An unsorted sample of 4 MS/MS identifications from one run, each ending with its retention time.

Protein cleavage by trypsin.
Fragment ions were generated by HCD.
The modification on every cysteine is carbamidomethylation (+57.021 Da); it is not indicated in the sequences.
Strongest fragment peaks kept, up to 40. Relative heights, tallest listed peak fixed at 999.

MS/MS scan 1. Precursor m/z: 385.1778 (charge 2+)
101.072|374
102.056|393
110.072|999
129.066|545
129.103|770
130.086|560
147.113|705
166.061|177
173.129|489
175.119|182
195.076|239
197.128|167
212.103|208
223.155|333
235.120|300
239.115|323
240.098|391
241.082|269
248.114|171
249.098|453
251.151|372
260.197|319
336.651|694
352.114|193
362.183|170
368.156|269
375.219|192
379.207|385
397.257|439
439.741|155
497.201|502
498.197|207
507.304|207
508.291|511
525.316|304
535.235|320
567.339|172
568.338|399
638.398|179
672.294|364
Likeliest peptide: PHDEGSK
Estimated confidence: 90%
Fragment annotation: immonium E (102.056), immonium H (110.072), y1-H2O+ (129.103), y1-NH3+ (130.086), y1+ (147.113), b2+ (235.120), b4++ (240.098), y6++ (336.651), y5+ (535.235), y6+ (672.294)
Recorded at 29.0 min

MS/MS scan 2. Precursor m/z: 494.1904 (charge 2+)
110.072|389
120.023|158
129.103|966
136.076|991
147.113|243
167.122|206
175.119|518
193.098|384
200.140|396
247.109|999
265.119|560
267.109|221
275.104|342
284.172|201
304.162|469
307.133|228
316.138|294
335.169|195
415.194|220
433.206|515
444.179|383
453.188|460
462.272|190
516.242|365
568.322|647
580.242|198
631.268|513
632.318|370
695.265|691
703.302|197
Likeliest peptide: EYDM(+15.99)EER
Estimated confidence: 99%
Fragment annotation: immonium Y (136.076), y1+ (175.119), a2+ (265.119), b2-H2O+ (275.104), y2+ (304.162), y3-H2O+ (415.194), y3+ (433.206), y4-CH4SO+ (516.242), y4+ (580.242), y5-CH4SO+ (631.268), y5+ (695.265)
Recorded at 25.5 min

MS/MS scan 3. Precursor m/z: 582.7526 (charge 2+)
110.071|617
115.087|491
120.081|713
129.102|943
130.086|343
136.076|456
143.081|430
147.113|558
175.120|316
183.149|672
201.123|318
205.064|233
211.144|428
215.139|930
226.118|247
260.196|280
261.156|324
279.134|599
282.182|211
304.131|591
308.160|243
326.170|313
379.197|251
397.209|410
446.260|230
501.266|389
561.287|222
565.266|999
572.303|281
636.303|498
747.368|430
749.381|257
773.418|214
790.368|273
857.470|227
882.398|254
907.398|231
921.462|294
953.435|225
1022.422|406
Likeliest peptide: AADCWDGELK
Estimated confidence: 99%
Fragment annotation: a2+ (115.087), y1-H2O+ (129.102), y1-NH3+ (130.086), b2+ (143.081), y1+ (147.113), y2+ (260.196), y4+ (446.260), y5+ (561.287), y6+ (747.368), y7+ (907.398), y8+ (1022.422)
Recorded at 64.3 min

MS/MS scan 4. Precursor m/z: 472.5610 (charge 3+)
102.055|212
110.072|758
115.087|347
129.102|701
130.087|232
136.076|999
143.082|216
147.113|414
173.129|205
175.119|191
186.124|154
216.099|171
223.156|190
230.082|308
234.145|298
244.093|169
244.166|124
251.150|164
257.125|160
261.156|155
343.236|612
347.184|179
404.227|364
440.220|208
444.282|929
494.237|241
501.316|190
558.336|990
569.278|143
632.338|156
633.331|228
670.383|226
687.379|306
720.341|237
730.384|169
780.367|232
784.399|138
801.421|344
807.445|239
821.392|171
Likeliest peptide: HINETTDEEISK
Estimated confidence: 99%
Fragment annotation: immonium E (102.055), immonium H (110.072), y1-H2O+ (129.102), y1-NH3+ (130.087), y1+ (147.113), a2+ (223.156), y2+ (234.145), b2+ (251.150), b3-H2O+ (347.184), b4+ (494.237), y6+ (720.341), y7+ (821.392)
Recorded at 34.2 min